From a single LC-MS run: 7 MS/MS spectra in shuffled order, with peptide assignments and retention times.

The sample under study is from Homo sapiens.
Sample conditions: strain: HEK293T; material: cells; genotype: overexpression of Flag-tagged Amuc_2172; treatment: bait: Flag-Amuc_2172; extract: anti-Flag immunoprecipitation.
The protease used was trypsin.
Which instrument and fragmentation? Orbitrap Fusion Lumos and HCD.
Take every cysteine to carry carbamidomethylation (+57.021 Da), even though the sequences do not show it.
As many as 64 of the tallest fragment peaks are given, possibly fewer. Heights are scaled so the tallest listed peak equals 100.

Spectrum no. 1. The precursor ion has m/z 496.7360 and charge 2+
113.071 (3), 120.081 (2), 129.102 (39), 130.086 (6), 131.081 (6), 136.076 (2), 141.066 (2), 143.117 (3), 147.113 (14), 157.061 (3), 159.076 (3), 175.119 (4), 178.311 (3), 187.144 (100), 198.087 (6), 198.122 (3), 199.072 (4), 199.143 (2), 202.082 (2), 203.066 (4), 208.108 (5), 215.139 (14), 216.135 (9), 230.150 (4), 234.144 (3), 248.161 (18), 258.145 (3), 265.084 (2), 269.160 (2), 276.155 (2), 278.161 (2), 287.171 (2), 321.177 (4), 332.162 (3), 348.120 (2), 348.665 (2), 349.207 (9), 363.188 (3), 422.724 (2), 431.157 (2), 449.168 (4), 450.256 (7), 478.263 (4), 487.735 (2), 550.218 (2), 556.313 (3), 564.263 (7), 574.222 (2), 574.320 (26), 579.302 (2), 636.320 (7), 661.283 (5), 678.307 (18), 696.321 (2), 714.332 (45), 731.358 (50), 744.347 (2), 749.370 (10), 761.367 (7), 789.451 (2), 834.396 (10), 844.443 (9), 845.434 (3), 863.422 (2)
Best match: GTGVNSNSEK
Estimated confidence: 0.99
Ions assigned:
| m/z | ion |
|---|---|
| 129.102 | y1-H2O |
| 130.086 | y1-NH3 |
| 131.081 | a2 |
| 141.066 | b2-H2O |
| 147.113 | y1 |
| 159.076 | b2 |
| 198.087 | b3-H2O |
| 258.145 | y2-H2O |
| 276.155 | y2 |
| 363.188 | y3 |
| 487.735 | precursor-H2O^2 |
| 564.263 | y5 |
| 661.283 | y6-NH3 |
| 678.307 | y6 |
| 834.396 | y8 |
Retention time: 6.9 min

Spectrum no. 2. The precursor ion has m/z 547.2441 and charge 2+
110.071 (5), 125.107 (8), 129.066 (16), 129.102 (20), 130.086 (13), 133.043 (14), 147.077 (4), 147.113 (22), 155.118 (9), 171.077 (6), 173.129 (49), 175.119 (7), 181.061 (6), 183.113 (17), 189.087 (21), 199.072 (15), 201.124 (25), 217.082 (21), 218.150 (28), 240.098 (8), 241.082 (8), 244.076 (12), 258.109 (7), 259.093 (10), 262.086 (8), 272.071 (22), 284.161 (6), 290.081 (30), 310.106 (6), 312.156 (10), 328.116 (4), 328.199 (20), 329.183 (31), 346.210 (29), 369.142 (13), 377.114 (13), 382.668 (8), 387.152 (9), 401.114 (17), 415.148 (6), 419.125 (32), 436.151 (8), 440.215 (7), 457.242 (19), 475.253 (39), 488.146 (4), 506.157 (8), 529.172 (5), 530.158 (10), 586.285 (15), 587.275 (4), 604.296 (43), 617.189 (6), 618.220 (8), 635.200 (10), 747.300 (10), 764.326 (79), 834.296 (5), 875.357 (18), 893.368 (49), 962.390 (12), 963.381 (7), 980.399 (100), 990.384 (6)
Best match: LSECEEQAK
Estimated confidence: 0.99
Ions assigned:
| m/z | ion |
|---|---|
| 129.102 | y1-H2O |
| 130.086 | y1-NH3 |
| 133.043 | immonium C(cam) |
| 147.113 | y1 |
| 173.129 | a2 |
| 183.113 | b2-H2O |
| 189.087 | int SE-CO |
| 199.072 | int SE-H2O |
| 201.124 | b2 |
| 217.082 | int SE |
| 218.150 | y2 |
| 240.098 | int EQ-H2O |
| 241.082 | int EE-H2O |
| 258.109 | int EQ |
| 259.093 | int EE |
| 262.086 | int EC-CO |
| 272.071 | int EC-H2O |
| 290.081 | int EC |
| 312.156 | b3-H2O |
| 328.199 | y3-H2O |
| 329.183 | y3-NH3 |
| 346.210 | y3 |
| 369.142 | int EEQ-H2O |
| 377.114 | int SEC |
| 382.668 | y6^2 |
| 387.152 | int EEQ |
| 401.114 | int ECE-H2O |
| 419.125 | int ECE |
| 457.242 | y4-H2O |
| 475.253 | y4 |
| 506.157 | int SECE |
| 586.285 | y5-H2O |
| 604.296 | y5 |
| 747.300 | y6-NH3 |
| 764.326 | y6 |
| 875.357 | y7-H2O |
| 893.368 | y7 |
| 962.390 | y8-H2O |
| 963.381 | y8-NH3 |
| 980.399 | y8 |
Retention time: 15.8 min

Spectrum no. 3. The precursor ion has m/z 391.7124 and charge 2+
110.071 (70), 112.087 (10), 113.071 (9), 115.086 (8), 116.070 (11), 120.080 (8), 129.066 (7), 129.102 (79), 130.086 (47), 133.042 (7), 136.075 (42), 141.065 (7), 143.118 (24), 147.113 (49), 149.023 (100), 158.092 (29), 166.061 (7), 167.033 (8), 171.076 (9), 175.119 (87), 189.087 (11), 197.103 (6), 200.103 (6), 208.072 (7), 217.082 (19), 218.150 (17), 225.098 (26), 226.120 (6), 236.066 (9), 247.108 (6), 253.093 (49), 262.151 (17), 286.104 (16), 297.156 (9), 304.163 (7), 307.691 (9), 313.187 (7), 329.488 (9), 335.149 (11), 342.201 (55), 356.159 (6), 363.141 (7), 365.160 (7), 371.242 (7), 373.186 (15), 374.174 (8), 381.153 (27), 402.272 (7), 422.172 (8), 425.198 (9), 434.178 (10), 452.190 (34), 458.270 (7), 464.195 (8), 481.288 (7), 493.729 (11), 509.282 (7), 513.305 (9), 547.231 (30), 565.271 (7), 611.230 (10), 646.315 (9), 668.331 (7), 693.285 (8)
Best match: DHQALAK
Estimated confidence: 0.98
Ions assigned:
| m/z | ion |
|---|---|
| 110.071 | immonium H |
| 129.102 | y1-H2O |
| 130.086 | y1-NH3 |
| 147.113 | y1 |
| 218.150 | y2 |
| 225.098 | a2 |
| 253.093 | b2 |
| 313.187 | int QAL |
| 363.141 | b3-H2O |
| 381.153 | b3 |
| 402.272 | y4 |
| 434.178 | b4-H2O |
| 452.190 | b4 |
| 513.305 | y5-NH3 |
| 565.271 | b5 |
Retention time: 9.3 min

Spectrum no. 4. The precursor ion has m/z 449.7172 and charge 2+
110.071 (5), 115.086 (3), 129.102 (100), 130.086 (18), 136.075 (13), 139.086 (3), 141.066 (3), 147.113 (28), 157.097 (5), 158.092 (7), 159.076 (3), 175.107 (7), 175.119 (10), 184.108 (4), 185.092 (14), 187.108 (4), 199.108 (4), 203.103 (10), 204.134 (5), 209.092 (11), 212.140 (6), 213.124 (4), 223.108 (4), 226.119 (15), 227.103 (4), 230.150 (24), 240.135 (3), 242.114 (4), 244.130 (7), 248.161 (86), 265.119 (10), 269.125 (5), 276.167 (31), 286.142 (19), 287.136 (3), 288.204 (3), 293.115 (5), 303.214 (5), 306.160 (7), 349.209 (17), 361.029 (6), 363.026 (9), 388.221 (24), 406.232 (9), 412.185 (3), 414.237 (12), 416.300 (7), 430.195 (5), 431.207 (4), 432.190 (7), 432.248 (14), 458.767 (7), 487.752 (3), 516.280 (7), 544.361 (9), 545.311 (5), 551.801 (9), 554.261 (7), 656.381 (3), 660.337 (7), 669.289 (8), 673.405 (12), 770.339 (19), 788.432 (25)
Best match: KTDYDTR
Estimated confidence: 0.98
Ions assigned:
| m/z | ion |
|---|---|
| 136.075 | immonium Y |
| 158.092 | y1-NH3 |
| 175.119 | y1 |
| 212.140 | b2-H2O |
| 213.124 | b2-NH3 |
| 230.150 | b2 |
| 276.167 | y2 |
| 554.261 | y4 |
| 669.289 | y5 |
| 770.339 | y6 |
Retention time: 10.1 min

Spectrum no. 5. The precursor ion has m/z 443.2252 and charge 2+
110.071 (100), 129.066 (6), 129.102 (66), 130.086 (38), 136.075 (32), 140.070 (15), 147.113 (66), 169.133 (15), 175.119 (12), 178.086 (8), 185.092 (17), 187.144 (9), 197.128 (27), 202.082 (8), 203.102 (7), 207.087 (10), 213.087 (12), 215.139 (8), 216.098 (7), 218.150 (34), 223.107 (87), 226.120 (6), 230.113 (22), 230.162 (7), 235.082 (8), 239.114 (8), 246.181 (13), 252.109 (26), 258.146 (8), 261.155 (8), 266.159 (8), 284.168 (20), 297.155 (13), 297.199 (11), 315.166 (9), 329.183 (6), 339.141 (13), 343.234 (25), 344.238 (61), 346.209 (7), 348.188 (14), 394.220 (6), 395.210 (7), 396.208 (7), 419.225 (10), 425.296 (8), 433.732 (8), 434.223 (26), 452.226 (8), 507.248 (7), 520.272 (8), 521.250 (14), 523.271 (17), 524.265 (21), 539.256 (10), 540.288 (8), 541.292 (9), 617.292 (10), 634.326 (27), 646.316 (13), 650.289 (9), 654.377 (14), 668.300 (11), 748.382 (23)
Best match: HNSISEAK
Estimated confidence: 0.99
Ions assigned:
| m/z | ion |
|---|---|
| 110.071 | immonium H |
| 129.102 | y1-H2O |
| 130.086 | y1-NH3 |
| 147.113 | y1 |
| 218.150 | y2 |
| 235.082 | b2-NH3 |
| 252.109 | b2 |
| 297.155 | int NSI-H2O |
| 315.166 | int NSI |
| 329.183 | y3-H2O |
| 339.141 | b3 |
| 434.223 | y4 |
| 452.226 | b4 |
| 521.250 | b5-H2O |
| 539.256 | b5 |
| 650.289 | b6-H2O |
| 668.300 | b6 |
| 748.382 | y7 |
Retention time: 7.9 min

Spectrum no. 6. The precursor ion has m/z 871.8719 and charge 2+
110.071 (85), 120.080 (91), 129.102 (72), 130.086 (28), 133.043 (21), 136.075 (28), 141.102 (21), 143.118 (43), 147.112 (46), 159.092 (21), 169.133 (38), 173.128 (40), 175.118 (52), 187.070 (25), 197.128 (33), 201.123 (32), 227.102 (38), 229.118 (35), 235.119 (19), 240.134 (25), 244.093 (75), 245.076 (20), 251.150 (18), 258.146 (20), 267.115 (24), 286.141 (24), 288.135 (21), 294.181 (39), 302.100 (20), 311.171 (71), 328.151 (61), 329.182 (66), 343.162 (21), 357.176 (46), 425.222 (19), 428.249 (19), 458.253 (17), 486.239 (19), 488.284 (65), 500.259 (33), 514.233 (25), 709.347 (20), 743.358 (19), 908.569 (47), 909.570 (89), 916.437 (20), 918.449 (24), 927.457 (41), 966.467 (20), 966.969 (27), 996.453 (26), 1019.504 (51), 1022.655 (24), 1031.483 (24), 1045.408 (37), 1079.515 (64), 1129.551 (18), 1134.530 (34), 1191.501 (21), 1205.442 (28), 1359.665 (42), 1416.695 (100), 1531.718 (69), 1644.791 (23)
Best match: DEGLHCDFACLMFK
Estimated confidence: 0.99
Ions assigned:
| m/z | ion |
|---|---|
| 110.071 | immonium H |
| 120.080 | immonium F |
| 129.102 | y1-H2O |
| 130.086 | y1-NH3 |
| 133.043 | immonium C(cam) |
| 147.112 | y1 |
| 245.076 | b2 |
| 294.181 | y2 |
| 302.100 | b3 |
| 425.222 | y3 |
| 916.437 | y7 |
| 1031.483 | y8 |
| 1045.408 | b9 |
| 1191.501 | y9 |
| 1205.442 | b10 |
Retention time: 48.5 min

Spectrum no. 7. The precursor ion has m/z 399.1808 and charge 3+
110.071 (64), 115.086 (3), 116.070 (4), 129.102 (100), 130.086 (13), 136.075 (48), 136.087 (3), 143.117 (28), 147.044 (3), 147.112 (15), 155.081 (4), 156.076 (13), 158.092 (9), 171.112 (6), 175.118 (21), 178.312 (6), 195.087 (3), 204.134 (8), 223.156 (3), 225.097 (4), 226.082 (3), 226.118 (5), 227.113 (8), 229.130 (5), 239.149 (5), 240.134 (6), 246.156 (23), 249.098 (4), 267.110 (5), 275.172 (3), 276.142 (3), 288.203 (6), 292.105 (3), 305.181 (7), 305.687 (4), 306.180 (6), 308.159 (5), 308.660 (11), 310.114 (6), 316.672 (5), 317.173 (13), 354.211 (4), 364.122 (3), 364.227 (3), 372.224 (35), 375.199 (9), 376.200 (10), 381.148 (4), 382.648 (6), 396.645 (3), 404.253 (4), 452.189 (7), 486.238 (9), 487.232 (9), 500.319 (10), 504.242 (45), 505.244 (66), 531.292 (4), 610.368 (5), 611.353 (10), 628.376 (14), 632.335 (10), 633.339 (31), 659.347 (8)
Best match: DGHACNHVTGK
Estimated confidence: 0.99
Ions assigned:
| m/z | ion |
|---|---|
| 110.071 | immonium H |
| 129.102 | y1-H2O |
| 130.086 | y1-NH3 |
| 147.112 | y1 |
| 204.134 | y2 |
| 292.105 | b3-H2O |
| 305.181 | y3 |
| 310.114 | b3 |
| 381.148 | b4 |
| 396.645 | b7^2 |
| 404.253 | y4 |
Retention time: 5.2 min